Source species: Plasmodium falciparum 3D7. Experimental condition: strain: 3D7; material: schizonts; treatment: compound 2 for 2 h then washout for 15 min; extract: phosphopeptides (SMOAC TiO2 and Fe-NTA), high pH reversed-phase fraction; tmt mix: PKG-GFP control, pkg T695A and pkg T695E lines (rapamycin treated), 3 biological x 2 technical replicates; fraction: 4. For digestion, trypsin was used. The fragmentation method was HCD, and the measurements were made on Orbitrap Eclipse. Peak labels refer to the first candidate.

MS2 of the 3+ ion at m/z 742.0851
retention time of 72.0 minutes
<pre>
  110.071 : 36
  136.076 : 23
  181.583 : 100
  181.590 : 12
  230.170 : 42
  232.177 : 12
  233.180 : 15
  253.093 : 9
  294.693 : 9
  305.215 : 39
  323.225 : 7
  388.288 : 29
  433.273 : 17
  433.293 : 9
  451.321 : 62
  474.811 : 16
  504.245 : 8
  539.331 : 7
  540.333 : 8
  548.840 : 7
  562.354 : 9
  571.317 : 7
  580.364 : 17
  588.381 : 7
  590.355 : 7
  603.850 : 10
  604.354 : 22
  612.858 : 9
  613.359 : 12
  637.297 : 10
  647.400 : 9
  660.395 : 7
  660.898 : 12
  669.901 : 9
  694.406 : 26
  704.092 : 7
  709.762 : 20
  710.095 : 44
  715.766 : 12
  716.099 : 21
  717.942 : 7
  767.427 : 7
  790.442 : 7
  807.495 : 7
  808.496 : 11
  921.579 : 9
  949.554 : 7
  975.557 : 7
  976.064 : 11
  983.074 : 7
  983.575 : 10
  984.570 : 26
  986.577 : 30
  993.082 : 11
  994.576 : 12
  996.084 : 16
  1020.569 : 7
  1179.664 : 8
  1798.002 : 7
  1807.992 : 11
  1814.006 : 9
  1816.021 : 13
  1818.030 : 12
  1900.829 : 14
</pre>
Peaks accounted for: cleaved tag = 305.215, b1 = 433.273, b2 2+ = 433.293, y1 = 451.321, b3-H3PO4 2+ = 474.811, b4-H3PO4 2+ = 539.331, y2-H2O = 562.354, y2 = 580.364, b5-H3PO4 2+ = 603.850, b6-H3PO4 2+ = 660.395, y3 = 694.406, y4 = 807.495
Proposed sequence: [+304.2071]-QK[+304.2071]T[+79.9663]EELLNEK[+304.2071]
P(correct): 99%
Modified residues: a TMTpro tag on the N-terminus, a TMTpro tag on K2, phosphorylation on T3 and a TMTpro tag on K10 | Formula: C76[13C]21H166N17[15N]6O32P | Calculated mass: 2223.2334 Da | Error: +0.1 ppm | Bond coverage: 6 of 9 | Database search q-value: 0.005 | From protein: Uncharacterized protein (PF3D7_1146200, Q8IHQ6) | Observed mass: 2223.233 Da | Order not shown by the fragments: T3-L6